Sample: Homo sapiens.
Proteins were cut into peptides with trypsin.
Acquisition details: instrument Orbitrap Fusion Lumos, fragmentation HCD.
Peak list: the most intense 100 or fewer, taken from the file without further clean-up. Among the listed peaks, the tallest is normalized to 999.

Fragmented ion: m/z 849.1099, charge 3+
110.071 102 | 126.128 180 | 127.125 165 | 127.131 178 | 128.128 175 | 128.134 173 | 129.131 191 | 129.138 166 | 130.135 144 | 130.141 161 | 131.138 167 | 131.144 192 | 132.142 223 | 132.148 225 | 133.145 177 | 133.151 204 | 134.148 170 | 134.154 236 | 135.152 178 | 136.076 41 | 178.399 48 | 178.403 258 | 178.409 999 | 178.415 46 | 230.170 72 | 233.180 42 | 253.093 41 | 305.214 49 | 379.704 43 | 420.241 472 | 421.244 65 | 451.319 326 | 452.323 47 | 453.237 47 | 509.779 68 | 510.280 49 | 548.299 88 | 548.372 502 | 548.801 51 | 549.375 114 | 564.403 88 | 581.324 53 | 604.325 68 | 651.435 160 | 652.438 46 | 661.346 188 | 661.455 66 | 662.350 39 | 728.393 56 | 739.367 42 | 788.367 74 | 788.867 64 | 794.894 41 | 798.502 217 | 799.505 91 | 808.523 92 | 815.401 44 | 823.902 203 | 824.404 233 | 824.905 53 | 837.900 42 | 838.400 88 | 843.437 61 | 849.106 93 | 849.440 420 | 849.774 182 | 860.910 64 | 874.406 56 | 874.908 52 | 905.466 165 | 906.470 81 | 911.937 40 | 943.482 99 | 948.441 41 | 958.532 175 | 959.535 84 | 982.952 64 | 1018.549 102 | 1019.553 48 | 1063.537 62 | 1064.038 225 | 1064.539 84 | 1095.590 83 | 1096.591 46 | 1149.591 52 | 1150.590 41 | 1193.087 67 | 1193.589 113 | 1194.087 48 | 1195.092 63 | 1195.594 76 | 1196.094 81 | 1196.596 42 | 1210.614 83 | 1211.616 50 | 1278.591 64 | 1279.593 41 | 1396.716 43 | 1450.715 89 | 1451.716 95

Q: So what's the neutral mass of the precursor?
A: By the relation M = (m/z − 1.00728) × 3, M is 2544.308 Da.

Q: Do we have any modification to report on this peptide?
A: Yes. To report: a TMTpro tag on the N-terminus, carbamidomethylation on C13 and a TMTpro tag on K17.

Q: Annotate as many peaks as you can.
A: 420.241 -> b1; 451.319 -> y1; 134.154 -> reporter; 132.148 -> reporter; 132.142 -> reporter; 798.502 -> y4; 133.151 -> reporter; 131.144 -> reporter; 129.131 -> reporter; 661.346 -> b4; 126.128 -> reporter; 127.131 -> reporter; 135.152 -> reporter; 133.145 -> reporter; 128.128 -> reporter; 958.532 -> y5; 128.134 -> reporter; 134.148 -> reporter; 131.138 -> reporter; 129.138 -> reporter; 127.125 -> reporter; 905.466 -> b6; 130.141 -> reporter; 651.435 -> y3; 130.135 -> reporter; 1193.589 -> y7-NH3; 1018.549 -> b7; 110.071 -> imm. H; 1451.716 -> b11 isotope; 849.106 -> parent+++; 799.505 -> y4 isotope; 1450.715 -> b11; 548.299 -> y6++; 564.403 -> y2; 959.535 -> y5 isotope; 1095.590 -> y6; 1210.614 -> y7; 906.470 -> b6 isotope; 604.325 -> b3; 421.244 -> b1 isotope; 1063.537 -> y16++; 843.437 -> parent-NH3+++; 874.406 -> b13++; 874.908 -> b13++ isotope; 1149.591 -> b8; 548.801 -> y6++ isotope; 1211.616 -> y7 isotope; 305.214 -> whole tag; 1019.553 -> b7 isotope; 452.323 -> y1 isotope; 1096.591 -> y6 isotope; 652.438 -> y3 isotope; 1396.716 -> y9; 1150.590 -> b8 isotope; 662.350 -> b4 isotope

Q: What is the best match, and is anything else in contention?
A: (+304.21)-DPSGPFLMSVDHC(+57.02)FSIK(+304.21)
How sure: near certain
Alternative assignments: none

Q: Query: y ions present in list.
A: y1, y2, y3, y4, y5, y6, y7, y9 and y16.

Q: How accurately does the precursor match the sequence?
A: From the calculated m/z, 849.1073, an error of +3.0 ppm follows.

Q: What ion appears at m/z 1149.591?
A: What appears at m/z 1149.591 is b8, namely the first 8 residues (DPSGPFLM), charge 1+.